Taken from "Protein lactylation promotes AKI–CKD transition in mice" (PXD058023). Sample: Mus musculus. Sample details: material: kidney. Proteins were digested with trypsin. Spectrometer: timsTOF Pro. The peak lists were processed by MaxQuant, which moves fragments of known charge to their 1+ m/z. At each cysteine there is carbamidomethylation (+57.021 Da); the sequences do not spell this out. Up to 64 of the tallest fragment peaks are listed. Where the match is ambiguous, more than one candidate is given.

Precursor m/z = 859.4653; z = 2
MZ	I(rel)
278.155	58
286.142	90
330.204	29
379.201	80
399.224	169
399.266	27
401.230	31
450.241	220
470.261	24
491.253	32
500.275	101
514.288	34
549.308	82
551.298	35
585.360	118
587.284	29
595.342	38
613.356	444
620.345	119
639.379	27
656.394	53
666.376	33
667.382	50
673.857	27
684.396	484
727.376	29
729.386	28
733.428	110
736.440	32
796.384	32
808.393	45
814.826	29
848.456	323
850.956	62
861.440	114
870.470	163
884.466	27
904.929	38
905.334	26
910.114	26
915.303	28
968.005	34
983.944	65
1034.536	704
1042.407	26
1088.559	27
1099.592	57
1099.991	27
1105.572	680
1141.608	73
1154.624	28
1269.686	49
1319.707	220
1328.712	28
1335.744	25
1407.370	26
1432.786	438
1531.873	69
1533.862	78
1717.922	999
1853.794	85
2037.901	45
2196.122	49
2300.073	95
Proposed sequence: GEVIK(hib)AWDIAVATMK
Conf.: 90%
Theoretical neutral mass: 1716.9120 Da | Cleavages seen: 12 of 14 | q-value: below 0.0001 | Source protein: Peptidyl-prolyl cis-trans isomerase FKBP4 (Fkbp4, P30416) | Precursor neutral mass: 1716.916 Da
What each peak is:
1717.92	p+
1034.54	y9+
1105.57	y10+
684.40	b6+
613.36	b5+
1432.79	y12+
848.46	y8+
450.24	y4+
1319.71	y11+
399.22	b4+
870.47	b7+
620.35	y6+
585.36	a5+
733.43	y7+
286.14	b3+
549.31	y5+
379.20	y3+
1531.87	y13+
850.96	p-NH3++
278.16	y2+
656.39	a6+
595.34	b5-H2O+
666.38	b6-H2O+
587.28	int K(hib)AWD
1088.56	y10-NH3+